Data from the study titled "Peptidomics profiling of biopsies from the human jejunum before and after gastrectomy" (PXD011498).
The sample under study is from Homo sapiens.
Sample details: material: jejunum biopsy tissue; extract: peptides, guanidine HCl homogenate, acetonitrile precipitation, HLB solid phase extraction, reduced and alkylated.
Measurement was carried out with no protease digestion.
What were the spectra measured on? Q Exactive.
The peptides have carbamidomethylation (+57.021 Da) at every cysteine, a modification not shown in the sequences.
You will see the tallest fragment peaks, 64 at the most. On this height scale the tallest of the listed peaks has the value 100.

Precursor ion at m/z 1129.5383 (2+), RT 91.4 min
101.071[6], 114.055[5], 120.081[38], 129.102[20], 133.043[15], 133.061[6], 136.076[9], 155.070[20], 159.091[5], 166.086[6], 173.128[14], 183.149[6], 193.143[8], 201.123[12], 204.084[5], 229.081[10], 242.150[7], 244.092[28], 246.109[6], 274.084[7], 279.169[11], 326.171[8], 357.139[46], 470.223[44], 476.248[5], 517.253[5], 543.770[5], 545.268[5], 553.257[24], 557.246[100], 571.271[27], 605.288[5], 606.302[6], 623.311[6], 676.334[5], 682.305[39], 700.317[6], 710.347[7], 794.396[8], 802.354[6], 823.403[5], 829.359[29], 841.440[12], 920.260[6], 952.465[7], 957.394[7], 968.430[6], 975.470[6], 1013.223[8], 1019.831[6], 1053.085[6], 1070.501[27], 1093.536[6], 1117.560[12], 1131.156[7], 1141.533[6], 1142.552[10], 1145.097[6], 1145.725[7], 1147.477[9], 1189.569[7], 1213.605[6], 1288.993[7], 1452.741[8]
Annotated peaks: 166.09 [y1+ +F], 279.17 [y2+ +L], 841.44 [y7+], 1117.56 [y9+ +EF], 114.06 [b1+ +[Acetyl]-A], 229.08 [b2+ +D], 357.14 [b3+ +Q], 470.22 [b4+ +L], 571.27 [b5+ +T], 700.32 [b6+ +E], 829.36 [b7+ +E], 1070.50 [b9+ +QI], 1141.53 [b10+ +A], 553.26 [b5-H2O+], 682.31 [b6-H2O+], 173.13 [SL-CO internal], 201.12 [SL internal], 242.15 [QL internal], 244.09 [DQ internal], 476.25 [AEFK internal], 101.07 [imm. Q], 120.08 [imm. F]
Likeliest peptide: [Acetyl]-ADQLTEEQIAEFKEAFSLF - 90%
Modifications: acetylation on the N-terminus
Explained intensity: 51%
Cleavages seen: 12 of 18
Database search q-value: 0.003
From protein: Calmodulin-1 (CALM1, P0DP23)
Position in protein: 2-20
Taxon: Homo sapiens